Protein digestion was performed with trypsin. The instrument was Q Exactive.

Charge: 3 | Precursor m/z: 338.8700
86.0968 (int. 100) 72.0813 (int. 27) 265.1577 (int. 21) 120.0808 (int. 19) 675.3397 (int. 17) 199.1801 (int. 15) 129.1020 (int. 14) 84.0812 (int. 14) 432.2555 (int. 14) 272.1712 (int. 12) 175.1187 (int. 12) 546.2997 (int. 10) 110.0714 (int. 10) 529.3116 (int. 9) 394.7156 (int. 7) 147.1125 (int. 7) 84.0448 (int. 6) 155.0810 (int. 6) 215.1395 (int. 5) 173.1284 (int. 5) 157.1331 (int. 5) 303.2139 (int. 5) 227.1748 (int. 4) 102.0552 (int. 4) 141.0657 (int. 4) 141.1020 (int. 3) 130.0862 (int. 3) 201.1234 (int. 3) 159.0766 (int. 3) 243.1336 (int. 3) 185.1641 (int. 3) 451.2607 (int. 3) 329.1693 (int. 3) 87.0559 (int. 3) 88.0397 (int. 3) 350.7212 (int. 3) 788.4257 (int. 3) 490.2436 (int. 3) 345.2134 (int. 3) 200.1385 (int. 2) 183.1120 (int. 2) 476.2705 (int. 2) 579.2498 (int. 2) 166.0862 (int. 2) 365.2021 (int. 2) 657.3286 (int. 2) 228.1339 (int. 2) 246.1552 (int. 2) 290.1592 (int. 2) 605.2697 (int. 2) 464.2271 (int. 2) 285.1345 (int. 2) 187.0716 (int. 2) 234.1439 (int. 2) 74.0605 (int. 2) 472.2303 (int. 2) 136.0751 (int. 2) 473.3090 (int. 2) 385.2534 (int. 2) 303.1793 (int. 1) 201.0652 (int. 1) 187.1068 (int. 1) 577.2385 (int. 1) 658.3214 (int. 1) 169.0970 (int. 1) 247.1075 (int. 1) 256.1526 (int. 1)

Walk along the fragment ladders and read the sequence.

The precursor is at m/z 338.8700, its charge is 3+, and its neutral mass is 1013.588 Da.

We read the y series from the C-terminus, starting from water plus a proton (19.018):
y1 175.1187: +156.1009 = R
y2 303.2139: +128.0952 = K
y3 432.2555: +129.0416 = E
y4 546.2997: +114.0442 = N
y5 675.3397: +129.0400 = E
y6 788.4257: +113.0860 = L/I
Intact peptide (MH+) less the final y ion: 226.17 = a mass that would fit L/I + L/I

So far the sequence reads [226.17]LENEKR, with masses in place of the unread parts. Any L could be I.

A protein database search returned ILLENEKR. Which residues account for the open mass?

226.17 = IL (calculated 226.168)
Peptide mass: 1013.587 Da (calculated).

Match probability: 0.99
Ion assignments: 86.10 [L/I immonium] | 675.34 [y5] | 199.18 [a2] | 84.08 [K-NH3 immonium] | 432.26 [y3] | 175.12 [y1] | 546.30 [y4] | 394.72 [y6++] | 84.04 [E-H2O immonium] | 215.14 [int LE-CO] | 303.21 [y2] | 227.17 [b2] | 102.06 [E immonium] | 243.13 [int LE] | 451.26 [y7++] | 329.17 [y5-H2O++] | 87.06 [N immonium] | 788.43 [y6] | 657.33 [y5-H2O]